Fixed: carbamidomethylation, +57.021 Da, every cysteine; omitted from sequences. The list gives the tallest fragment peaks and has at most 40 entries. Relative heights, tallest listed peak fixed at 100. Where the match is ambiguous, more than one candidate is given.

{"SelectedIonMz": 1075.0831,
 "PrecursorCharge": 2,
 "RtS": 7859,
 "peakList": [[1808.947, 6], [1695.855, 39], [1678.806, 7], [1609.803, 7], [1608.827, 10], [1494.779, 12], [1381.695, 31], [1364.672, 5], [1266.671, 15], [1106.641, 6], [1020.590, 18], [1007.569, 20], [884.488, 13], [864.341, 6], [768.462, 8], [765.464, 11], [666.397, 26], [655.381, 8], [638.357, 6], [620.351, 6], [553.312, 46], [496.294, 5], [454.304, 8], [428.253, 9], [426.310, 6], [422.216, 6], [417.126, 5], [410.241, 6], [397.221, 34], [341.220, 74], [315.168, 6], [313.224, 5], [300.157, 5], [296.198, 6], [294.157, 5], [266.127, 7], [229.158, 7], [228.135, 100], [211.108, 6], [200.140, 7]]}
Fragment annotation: 397.221 is y3 +HQL | 496.294 is y4 +V | 553.312 is y5 +G | 666.397 is y6 +I | 765.464 is y7 +V | 1007.569 is y9 +NQ | 1106.641 is y10 +V | 1266.671 is y11 +C | 1381.695 is y12 +D | 1494.779 is y13 +L | 1608.827 is y14 +N | 1695.855 is y15 +S | 1808.947 is y16 +I | 228.135 is b2 +LN | 341.220 is b3 +I | 454.304 is b4 +I | 655.381 is b6 +SN | 768.462 is b7 +L | 1364.672 is y12-NH3 | 211.108 is b2-NH3 | 638.357 is b6-NH3 | 200.140 is a2 | 313.224 is a3 | 426.310 is a4 | 266.127 is int. HQ | 294.157 is int. GVH | 315.168 is int. ISN | 422.216 is int. GVHQ | 428.253 is int. NIIS
Assignment: LNIISNLDCVNQVIGVHQL
P(correct): 0.99
Modified residues: only the fixed ones | Calculated mass: 2148.1361 Da | Explained intensity: 86% | Bond coverage: 14 of 18 | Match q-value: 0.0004 | Protein's organism: Nematostella vectensis | Neutral mass: 2148.152 Da | Cleavage: one end was not made by the enzyme | Order taken from the database: L1-N2, N11-Q12, H17-L19

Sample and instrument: The sample originates from Nematostella vectensis. Sample details: material: whole polyps (3 females pooled); strain: North Carolina population; treatment: control (20 °C, normal conditions). Digested with trypsin. Tandem mass spectra were obtained on Q Exactive by means of HCD fragmentation.